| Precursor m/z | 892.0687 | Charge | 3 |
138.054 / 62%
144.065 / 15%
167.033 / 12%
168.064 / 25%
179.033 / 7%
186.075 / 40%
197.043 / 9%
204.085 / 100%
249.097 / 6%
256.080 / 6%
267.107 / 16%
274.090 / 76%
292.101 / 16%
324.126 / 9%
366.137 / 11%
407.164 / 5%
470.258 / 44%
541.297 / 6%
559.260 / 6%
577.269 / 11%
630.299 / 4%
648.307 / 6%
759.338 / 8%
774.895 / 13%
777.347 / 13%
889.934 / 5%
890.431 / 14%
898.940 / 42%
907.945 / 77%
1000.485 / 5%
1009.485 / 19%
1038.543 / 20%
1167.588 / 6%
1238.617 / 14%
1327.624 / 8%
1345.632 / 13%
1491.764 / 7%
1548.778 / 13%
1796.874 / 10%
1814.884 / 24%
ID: EHGPGVAEPEVAT(+859.31)APPEK
Probability correct: 0.90
Modifications: O-linked sugar of composition HexNAc2Hex1NeuAc1 on T13
Formula: C112H176N24O51
Calculated mass: 2673.1916 Da
Share of listed intensity explained: 86%
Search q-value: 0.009
Source protein: Latent-transforming growth factor beta-binding protein 1 (LTBP1, Q14766)
Location: 789-806
Measured neutral mass: 2673.184 Da
Fragment matches:
ion	m/z
ox HexNAc fragment	138.054
ox HexNAc fragment	144.065
ox HexNAc-2H2O	168.064
ox HexNAc-H2O	186.075
ox HexNAc	204.085
b2-H2O+	249.097
b2+	267.107
ox NeuAc-H2O	274.090
ox NeuAc	292.101
b3+	324.126
ox HexHexNAc	366.137
y4+	470.258
y5+	541.297
b6-H2O+	559.260
b6+	577.269
b7-H2O+	630.299
b7+	648.307
b8-H2O+	759.338
y16++	774.895
b8+	777.347
Y0++	907.945
Y1++	1009.485
y10+	1038.543
y11+	1167.588
y12+	1238.617
b14-H2O+	1327.624
b14+	1345.632
y15+	1491.764
y16+	1548.778
Y0+	1814.884

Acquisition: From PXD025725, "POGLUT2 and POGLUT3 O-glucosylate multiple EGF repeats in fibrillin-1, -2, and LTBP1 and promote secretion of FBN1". The biological source of the sample is Homo sapiens. Sample conditions: strain: HEK293T; material: recombinant protein purified from conditioned medium; genotype: wild type; protein: LTBP1. Cleaved with trypsin. The instrument was Q Exactive, and the fragmentation method was HCD.